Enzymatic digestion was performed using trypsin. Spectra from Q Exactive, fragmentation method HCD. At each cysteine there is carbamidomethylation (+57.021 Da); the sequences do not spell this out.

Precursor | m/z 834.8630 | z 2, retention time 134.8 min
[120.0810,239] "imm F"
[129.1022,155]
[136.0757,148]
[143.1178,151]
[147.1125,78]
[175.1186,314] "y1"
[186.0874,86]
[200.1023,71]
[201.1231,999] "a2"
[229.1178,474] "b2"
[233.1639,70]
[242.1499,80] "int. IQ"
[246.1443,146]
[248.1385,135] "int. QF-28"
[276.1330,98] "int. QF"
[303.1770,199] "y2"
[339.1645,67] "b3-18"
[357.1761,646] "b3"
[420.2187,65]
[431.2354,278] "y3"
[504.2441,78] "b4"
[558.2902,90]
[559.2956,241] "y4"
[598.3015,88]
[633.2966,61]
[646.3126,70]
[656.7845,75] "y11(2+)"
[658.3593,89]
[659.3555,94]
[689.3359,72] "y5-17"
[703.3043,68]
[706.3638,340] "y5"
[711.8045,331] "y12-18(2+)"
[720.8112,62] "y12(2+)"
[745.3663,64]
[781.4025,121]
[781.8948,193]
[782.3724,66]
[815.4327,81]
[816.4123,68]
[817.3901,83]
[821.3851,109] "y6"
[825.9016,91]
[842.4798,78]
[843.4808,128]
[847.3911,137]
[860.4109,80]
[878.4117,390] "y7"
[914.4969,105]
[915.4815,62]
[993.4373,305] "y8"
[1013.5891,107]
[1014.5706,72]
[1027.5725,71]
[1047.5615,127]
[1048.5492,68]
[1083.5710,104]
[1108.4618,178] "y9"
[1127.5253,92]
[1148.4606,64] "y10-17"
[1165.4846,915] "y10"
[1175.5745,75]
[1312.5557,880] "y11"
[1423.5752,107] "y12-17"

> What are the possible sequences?
DIQFGDDGDFQQQR (prob. 99%)